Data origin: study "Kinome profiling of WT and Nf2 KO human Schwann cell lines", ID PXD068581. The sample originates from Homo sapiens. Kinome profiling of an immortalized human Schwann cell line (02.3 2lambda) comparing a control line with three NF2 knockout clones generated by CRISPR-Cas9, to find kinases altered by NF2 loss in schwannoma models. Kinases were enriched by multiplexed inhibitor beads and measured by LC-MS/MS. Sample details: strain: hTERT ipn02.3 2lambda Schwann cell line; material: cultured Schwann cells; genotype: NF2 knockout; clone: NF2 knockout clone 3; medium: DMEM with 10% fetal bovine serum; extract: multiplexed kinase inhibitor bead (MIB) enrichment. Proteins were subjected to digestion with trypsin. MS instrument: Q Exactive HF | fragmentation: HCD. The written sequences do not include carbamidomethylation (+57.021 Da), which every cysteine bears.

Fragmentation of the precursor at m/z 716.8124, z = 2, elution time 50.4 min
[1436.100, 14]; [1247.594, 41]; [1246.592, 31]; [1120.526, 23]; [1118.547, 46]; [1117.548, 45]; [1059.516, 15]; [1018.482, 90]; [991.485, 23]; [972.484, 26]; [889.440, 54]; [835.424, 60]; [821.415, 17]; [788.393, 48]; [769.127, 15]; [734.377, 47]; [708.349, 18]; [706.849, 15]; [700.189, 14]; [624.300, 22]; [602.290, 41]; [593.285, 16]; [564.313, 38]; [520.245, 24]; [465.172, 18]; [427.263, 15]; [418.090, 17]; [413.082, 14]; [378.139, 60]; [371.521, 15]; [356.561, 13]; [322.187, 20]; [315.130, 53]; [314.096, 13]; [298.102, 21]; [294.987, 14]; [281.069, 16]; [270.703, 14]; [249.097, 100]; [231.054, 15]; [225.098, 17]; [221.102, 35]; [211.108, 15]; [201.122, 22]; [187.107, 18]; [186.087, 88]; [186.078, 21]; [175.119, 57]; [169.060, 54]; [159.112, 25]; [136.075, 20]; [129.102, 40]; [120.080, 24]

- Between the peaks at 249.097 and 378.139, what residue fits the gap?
  The interval measures 129.042 and matches glutamate (E), residue mass 129.043.

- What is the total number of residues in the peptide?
  It contains 11 residues.

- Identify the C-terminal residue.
  Arginine, R.

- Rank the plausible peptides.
  [-17.0265]-QHESM[+15.9949]QELEFR - secure

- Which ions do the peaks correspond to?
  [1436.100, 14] unassigned; [1247.594, 41] unassigned; [1246.592, 31] unassigned; [1120.526, 23] y9-CH4SO; [1118.547, 46] unassigned; [1117.548, 45] unassigned; [1059.516, 15] unassigned; [1018.482, 90] unassigned; [991.485, 23] y8-CH4SO; [972.484, 26] unassigned; [889.440, 54] unassigned; [835.424, 60] unassigned; [821.415, 17] y6; [788.393, 48] unassigned; [769.127, 15] unassigned; [734.377, 47] unassigned; [708.349, 18] unassigned; [706.849, 15] unassigned; [700.189, 14] unassigned; [624.300, 22] unassigned; [602.290, 41] unassigned; [593.285, 16] unassigned; [564.313, 38] y4; [520.245, 24] unassigned; [465.172, 18] b4; [427.263, 15] unassigned; [418.090, 17] unassigned; [413.082, 14] unassigned; [378.139, 60] b3; [371.521, 15] unassigned; [356.561, 13] unassigned; [322.187, 20] y2; [315.130, 53] unassigned; [314.096, 13] unassigned; [298.102, 21] unassigned; [294.987, 14] unassigned; [281.069, 16] unassigned; [270.703, 14] unassigned; [249.097, 100] b2; [231.054, 15] unassigned; [225.098, 17] unassigned; [221.102, 35] a2; [211.108, 15] unassigned; [201.122, 22] unassigned; [187.107, 18] unassigned; [186.087, 88] unassigned; [186.078, 21] unassigned; [175.119, 57] y1; [169.060, 54] unassigned; [159.112, 25] unassigned; [136.075, 20] unassigned; [129.102, 40] unassigned; [120.080, 24] immonium F
Further peaks fit a co-eluting peptide: GQEVETSVTYYR/2 at m/z 716.34, with b2 = 186.087, b3 = 315.130, y4 = 602.290, y6 = 788.393, y7 = 889.440, y8 = 1018.482, y9 = 1117.548, y10 = 1246.592